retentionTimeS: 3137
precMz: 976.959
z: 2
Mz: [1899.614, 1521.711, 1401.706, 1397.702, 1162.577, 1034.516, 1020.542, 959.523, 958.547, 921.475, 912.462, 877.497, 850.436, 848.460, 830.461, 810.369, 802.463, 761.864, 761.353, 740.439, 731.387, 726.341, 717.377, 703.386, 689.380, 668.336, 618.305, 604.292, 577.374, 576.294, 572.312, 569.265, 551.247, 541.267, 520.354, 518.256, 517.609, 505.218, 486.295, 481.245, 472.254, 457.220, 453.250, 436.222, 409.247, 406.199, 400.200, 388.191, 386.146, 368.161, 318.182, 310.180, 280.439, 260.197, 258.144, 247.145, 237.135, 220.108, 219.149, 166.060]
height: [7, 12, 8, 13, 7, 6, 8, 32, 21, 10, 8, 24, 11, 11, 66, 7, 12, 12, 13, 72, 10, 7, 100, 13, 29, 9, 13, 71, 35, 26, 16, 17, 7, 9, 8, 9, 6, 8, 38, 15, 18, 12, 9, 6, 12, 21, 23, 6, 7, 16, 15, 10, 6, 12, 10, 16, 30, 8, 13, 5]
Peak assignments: 518.256 is y5 | 703.386 is y7 | 850.436 is y8 | 921.475 is y9 | 1020.542 is y10 | 1521.711 is y14 | 761.353 is y14²⁺ | 247.145 is b2 | 318.182 is b3 | 1162.577 is y11-H2O | 219.149 is a2
Proposed sequence: VFANPEDC(+57.02)VAFGKGENAK (prob. 90%)
Chemical formula: C85H129N23O28S
Calculated mass: 1951.9098 Da
Intensity explained: 12%
Protein: Microsomal glutathione S-transferase 1 (MGST1, P10620)
Protein positions: 43-60
Protein's organism: Homo sapiens
Order not fixed by the main ion series: V1-F2, P5-C8, G12-K13, G14-K18

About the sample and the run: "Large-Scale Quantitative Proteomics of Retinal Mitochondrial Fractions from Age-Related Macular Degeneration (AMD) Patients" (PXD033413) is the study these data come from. The origin of the sample is Homo sapiens. Recorded for this sample: material: retinal pigment epithelium, organelle-enriched fraction; clinical group: early AMD (Minnesota Grading System stage 2). Proteins were subjected to digestion with trypsin. Analysis was carried out on Orbitrap Fusion Lumos.